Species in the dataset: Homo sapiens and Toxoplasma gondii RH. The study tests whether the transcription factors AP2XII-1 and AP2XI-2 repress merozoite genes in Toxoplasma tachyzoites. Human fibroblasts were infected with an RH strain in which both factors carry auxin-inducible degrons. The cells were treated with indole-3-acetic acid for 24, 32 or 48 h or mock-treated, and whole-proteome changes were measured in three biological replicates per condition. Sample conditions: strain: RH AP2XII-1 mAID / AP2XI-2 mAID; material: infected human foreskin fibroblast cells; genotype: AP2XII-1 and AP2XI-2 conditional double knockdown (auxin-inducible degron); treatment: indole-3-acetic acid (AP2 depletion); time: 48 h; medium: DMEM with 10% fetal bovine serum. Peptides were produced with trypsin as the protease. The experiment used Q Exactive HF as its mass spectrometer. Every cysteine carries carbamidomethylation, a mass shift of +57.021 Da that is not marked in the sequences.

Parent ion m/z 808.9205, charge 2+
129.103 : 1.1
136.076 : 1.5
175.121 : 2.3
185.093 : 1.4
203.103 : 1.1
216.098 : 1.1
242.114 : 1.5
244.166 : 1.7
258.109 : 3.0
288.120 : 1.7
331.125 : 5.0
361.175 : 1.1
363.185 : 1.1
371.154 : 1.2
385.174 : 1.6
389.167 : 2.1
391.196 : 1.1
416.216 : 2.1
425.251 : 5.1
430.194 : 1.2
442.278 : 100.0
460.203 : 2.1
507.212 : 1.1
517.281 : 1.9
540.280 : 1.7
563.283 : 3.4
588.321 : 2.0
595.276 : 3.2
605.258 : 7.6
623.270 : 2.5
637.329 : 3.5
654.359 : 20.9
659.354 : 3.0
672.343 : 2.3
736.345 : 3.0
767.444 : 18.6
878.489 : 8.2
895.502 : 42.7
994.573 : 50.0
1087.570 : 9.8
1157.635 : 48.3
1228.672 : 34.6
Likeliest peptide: TTGEAYVQLPDPGLR
Confidence: near certain, 99%
PTMs: none
Formula: C71H113N19O24
Calculated monoisotopic mass: 1615.8206 Da
Precursor mass error: +3.6 ppm
Share of listed intensity explained: 88%
Cleavages seen: 9 of 14
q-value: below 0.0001
Neutral mass: 1615.826 Da
Fragment matches: 175.121 = y1 | 442.278 = y4 | 654.359 = y6 | 767.444 = y7 | 895.502 = y8 | 994.573 = y9 | 1157.635 = y10 | 1228.672 = y11 | 203.103 = b2 | 389.167 = b4 | 460.203 = b5 | 623.270 = b6 | 425.251 = y4-NH3 | 540.280 = y5-NH3 | 637.329 = y6-NH3 | 185.093 = b2-H2O | 242.114 = b3-H2O | 371.154 = b4-H2O | 605.258 = b6-H2O | 361.175 = a4 | 595.276 = a6 | 258.109 = int. GEA | 288.120 = int. TGE | 391.196 = int. YVQ | 136.076 = imm(Y)
Likely co-fragmented peptide: TNDVVDAQLAACLPK [z=2] - 216.098 = b2 | 244.166 = y2 | 331.125 = b3 | 430.194 = b4 | 517.281 = y4 | 588.321 = y5 | 659.354 = y6